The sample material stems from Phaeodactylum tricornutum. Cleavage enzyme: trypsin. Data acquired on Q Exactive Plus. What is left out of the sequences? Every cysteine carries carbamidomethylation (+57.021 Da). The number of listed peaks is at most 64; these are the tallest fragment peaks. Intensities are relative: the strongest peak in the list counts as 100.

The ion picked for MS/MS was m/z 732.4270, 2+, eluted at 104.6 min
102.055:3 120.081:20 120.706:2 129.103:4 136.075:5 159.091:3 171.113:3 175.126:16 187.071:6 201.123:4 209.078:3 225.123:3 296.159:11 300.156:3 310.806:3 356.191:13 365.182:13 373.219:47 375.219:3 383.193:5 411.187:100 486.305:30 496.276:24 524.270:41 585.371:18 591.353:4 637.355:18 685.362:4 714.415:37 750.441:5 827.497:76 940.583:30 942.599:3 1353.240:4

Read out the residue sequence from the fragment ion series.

Precursor m/z 732.4270 at 2+ works out to 1462.839 Da neutral mass.

y ions, from the C-terminus, starting at water plus a proton (19.018):
y 373.219: +354.201 = an unresolved gap
y 486.305: +113.086 = L/I
y 585.371: +99.066 = V
y 714.415: +129.044 = E
y 827.497: +113.082 = L/I
y 940.583: +113.086 = L/I
Remaining mass between the last y ion and MH+: 523.26 = an unresolved gap

b series | from N-terminus | start H+ (1.007):
b 225.123: +224.116 = an unresolved gap
b 296.159: +71.036 = A
b 411.187: +115.028 = D
b 524.270: +113.083 = L/I
b 637.355: +113.085 = L/I
b 750.441: +113.086 = L/I

Partial sequence: [224.116]ADLLLEVL[354.201]. Any L could be I.

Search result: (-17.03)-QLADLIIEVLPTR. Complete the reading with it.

224.116 Da is (-17.03)-QL, whose residues add up to 224.116.
354.201 Da is PTR, whose residues add up to 354.202.
Calculated mass 1462.840 Da; observed 1462.839 Da.

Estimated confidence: 0.99
Peak assignments:
102.055  immonium E
187.071  AD internal
225.123  b2
296.159  b3
300.156  LAD internal
356.191  y3-NH3
373.219  y3
383.193  a4
411.187  b4
486.305  y4
496.276  a5
524.270  b5
585.371  y5
637.355  b6
714.415  y6
750.441  b7
827.497  y7
940.583  y8